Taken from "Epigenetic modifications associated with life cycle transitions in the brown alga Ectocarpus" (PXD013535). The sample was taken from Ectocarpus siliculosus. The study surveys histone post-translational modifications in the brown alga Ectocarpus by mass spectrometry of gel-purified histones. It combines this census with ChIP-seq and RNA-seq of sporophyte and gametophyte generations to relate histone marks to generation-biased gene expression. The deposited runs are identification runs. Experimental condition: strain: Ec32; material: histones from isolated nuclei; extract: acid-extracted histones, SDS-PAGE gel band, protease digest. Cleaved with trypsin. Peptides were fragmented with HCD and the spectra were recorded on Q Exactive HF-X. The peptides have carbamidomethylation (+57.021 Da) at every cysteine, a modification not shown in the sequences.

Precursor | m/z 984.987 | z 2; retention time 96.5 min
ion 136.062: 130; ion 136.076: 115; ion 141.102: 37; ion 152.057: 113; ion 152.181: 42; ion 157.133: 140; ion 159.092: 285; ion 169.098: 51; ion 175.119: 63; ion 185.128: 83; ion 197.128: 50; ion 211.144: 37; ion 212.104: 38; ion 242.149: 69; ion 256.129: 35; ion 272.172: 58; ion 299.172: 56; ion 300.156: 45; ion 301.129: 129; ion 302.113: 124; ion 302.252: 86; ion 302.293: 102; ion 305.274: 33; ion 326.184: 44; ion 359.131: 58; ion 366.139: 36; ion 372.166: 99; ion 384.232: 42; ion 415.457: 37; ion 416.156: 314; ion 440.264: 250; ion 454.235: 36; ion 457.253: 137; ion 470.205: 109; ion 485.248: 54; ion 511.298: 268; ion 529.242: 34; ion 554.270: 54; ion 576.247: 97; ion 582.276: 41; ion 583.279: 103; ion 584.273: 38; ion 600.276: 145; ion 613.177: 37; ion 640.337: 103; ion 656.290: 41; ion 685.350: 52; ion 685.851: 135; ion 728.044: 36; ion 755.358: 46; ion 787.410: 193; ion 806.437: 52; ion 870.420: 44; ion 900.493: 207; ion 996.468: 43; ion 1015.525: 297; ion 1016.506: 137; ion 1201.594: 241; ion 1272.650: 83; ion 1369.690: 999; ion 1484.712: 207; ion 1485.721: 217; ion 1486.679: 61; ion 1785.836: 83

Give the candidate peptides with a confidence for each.
AIGGWDPAWDIFEAPAPR
Estimated confidence: secure, 99%

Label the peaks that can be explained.
y12 (1369.69) | int(GGWD) (416.16) | y9 (1015.53) | W immonium (159.09) | y5 (511.30) | y4 (440.26) | y10 (1201.59) | y13 iso1 (1485.72) | y13 (1484.71) | y8 (900.49) | y7 (787.41) | b6 (600.28) | a2 (157.13) | a5 (457.25) | int(GGW) (301.13) | int(WD) (302.11) | int(WDPA) (470.21) | y6 (640.34) | y11 (1272.65) | b2 (185.13) | b3 (242.15) | y1 (175.12) | y2 (272.17) | b4 (299.17) | b5 (485.25) | y12²⁺ (685.35) | int(PA) (169.10) | y3-NH3 (326.18) | b6-H2O (582.28) | int(PA-CO) (141.10)